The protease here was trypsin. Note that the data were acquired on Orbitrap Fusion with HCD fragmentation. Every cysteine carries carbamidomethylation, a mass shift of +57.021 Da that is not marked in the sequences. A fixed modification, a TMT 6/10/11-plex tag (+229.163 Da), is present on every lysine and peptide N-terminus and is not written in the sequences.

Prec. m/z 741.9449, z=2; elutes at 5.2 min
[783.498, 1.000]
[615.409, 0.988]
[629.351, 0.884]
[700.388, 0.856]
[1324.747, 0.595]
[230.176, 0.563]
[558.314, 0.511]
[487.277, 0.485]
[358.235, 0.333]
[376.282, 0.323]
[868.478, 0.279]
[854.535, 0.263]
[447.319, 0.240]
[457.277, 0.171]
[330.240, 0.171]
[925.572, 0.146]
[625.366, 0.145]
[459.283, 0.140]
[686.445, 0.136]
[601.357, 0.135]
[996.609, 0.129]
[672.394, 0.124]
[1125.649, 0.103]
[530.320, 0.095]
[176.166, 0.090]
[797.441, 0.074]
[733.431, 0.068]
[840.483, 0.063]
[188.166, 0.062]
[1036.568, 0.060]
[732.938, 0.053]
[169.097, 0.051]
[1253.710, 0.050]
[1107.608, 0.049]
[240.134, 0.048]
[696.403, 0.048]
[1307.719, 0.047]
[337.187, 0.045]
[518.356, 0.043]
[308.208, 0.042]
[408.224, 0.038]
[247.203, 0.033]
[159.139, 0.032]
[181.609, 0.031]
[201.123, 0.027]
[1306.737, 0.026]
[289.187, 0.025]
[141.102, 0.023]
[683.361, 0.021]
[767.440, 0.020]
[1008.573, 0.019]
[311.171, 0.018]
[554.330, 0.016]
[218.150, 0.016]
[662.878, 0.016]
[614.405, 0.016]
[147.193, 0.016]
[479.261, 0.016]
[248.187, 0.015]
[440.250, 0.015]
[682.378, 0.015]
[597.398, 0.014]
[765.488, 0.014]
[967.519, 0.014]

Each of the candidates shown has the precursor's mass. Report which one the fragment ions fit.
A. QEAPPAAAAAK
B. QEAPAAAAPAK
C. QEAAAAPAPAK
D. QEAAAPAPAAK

Answer D: QEAAAPAPAAK.

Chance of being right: 0.99
Matched peaks:
int(AP-CO): 141.102
int(AP): 169.097
int(AAP): 240.134
int(AAAP): 311.171
a1: 330.240
int(APAP): 337.187
b1: 358.235
y1: 376.282
y2: 447.319
a2: 459.283
b2: 487.277
y3: 518.356
a3: 530.320
y10-H2O²⁺: 554.330
b3: 558.314
y4-H2O: 597.398
a4: 601.357
y4: 615.409
b4: 629.351
a5: 672.394
b5-H2O: 682.378
b5-NH3: 683.361
y5: 686.445
b5: 700.388
precursor-H2O²⁺: 732.938
precursor-NH3²⁺: 733.431
y6: 783.498
b6: 797.441
a7: 840.483
y7: 854.535
b7: 868.478
y8: 925.572
y9: 996.609
a9: 1008.573
b9: 1036.568
b10: 1107.608
y10: 1125.649